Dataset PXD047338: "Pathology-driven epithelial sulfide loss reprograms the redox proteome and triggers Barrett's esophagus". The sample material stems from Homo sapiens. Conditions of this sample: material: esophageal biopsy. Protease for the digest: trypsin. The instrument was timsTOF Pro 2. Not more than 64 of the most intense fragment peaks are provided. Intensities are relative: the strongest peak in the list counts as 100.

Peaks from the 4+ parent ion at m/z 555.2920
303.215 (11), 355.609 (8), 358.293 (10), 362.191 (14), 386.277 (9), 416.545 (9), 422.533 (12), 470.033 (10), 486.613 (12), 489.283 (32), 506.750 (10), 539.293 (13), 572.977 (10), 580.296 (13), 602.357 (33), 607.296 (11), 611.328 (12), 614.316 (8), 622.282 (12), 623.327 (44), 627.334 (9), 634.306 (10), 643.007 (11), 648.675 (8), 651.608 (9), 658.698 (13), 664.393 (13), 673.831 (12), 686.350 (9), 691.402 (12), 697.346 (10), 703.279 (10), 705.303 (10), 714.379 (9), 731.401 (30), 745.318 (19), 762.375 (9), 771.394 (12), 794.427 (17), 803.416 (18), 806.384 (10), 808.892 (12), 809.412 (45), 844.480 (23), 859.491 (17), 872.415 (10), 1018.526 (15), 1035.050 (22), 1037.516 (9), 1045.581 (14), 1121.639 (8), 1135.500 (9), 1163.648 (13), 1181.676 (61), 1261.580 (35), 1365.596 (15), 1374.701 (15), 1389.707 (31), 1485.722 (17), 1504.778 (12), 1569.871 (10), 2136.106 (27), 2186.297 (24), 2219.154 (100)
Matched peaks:
y(2) 303.215
y(12)^3+ 486.613
y(4) 489.283
prec-CH4SO^4+ 539.293
y(5) 602.357
b(10)-H2O^2+ 622.282
b(6)-CH4SO 697.346
y(6)-NH3 714.379
y(6) 731.401
b(13)^2+ 808.892
y(7) 844.480
b(8) 1037.516
y(10)-H2O 1163.648
y(10) 1181.676
b(10) 1261.580
Best candidate: M[Oxidation]KQVEELYHSLLELGEKR
Reliability: 0.90
Competing matches: -
PTMs: oxidation on M1
Molecular formula: C97H160N26O31S
Precursor mass error: -3.4 ppm
Bonds covered: 8 of 17
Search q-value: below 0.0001
Precursor neutral mass: 2217.139 Da